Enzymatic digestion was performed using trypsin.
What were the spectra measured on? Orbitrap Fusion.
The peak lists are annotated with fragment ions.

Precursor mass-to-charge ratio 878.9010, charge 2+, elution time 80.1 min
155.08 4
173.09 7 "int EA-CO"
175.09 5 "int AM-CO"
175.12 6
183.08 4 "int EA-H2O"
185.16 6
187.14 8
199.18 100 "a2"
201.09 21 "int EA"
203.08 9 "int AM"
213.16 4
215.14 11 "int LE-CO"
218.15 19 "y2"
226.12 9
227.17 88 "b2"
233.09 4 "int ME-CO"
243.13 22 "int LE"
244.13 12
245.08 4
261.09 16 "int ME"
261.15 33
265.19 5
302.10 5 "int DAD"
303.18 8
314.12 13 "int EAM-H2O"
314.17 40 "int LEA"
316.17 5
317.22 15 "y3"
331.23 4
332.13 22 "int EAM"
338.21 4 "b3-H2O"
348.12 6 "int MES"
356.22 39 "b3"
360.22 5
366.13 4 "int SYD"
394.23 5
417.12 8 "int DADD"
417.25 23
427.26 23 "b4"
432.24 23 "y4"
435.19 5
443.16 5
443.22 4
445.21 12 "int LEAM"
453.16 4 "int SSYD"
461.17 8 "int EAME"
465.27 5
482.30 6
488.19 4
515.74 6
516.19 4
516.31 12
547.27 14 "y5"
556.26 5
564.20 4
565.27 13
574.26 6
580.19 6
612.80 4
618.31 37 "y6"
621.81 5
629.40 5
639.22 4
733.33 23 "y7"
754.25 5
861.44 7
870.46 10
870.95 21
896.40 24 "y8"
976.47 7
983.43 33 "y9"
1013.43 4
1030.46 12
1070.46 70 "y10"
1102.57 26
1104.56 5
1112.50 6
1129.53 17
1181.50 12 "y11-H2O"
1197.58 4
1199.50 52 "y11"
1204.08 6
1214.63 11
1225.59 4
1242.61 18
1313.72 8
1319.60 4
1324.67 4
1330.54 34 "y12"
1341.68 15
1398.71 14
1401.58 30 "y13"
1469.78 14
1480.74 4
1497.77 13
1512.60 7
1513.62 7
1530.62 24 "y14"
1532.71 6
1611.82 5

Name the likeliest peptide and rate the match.
ILEAMESSYDADDVAK (confident)

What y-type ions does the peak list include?
y2, y3, y4, y5, y6, y7, y8, y9, y10, y11, y12, y13 and y14.